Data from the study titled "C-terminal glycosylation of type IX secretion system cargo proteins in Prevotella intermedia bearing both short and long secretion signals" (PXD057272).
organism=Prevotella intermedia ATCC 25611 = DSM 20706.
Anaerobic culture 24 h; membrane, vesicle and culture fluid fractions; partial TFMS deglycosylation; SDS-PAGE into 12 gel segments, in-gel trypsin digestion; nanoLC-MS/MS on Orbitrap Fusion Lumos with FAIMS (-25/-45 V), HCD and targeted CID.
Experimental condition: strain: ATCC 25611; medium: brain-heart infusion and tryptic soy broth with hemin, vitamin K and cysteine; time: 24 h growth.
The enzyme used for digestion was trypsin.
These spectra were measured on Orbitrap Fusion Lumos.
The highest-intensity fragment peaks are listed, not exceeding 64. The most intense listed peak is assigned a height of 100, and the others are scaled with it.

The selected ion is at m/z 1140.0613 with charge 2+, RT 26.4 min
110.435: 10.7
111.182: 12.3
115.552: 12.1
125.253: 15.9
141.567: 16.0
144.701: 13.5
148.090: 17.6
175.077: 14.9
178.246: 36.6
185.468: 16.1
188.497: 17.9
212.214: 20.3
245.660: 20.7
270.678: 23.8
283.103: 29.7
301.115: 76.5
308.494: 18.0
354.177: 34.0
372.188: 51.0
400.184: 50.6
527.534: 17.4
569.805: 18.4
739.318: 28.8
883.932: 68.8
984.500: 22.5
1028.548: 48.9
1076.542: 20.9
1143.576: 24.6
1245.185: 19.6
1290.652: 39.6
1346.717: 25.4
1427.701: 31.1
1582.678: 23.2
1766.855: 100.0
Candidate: EGNVIPGNAHFDTTKGHIESR
ID confidence: highly likely, 90%
Competing matches: none found
Modifications: none | Theoretical neutral mass: 2278.1091 Da | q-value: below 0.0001 | Measured neutral mass: 2278.108 Da
Fragment ions:
110.435: 10.7 unknown
111.182: 12.3 unknown
115.552: 12.1 unknown
125.253: 15.9 unknown
141.567: 16.0 unknown
144.701: 13.5 unknown
148.090: 17.6 unknown
175.077: 14.9 unknown
178.246: 36.6 unknown
185.468: 16.1 unknown
188.497: 17.9 unknown
212.214: 20.3 unknown
245.660: 20.7 unknown
270.678: 23.8 unknown
283.103: 29.7 b3-H2O
301.115: 76.5 b3
308.494: 18.0 unknown
354.177: 34.0 unknown
372.188: 51.0 a4
400.184: 50.6 b4
527.534: 17.4 unknown
569.805: 18.4 unknown
739.318: 28.8 unknown
883.932: 68.8 y16(2+)
984.500: 22.5 unknown
1028.548: 48.9 y9
1076.542: 20.9 unknown
1143.576: 24.6 y10
1245.185: 19.6 unknown
1290.652: 39.6 y11
1346.717: 25.4 unknown
1427.701: 31.1 y12
1582.678: 23.2 unknown
1766.855: 100.0 y16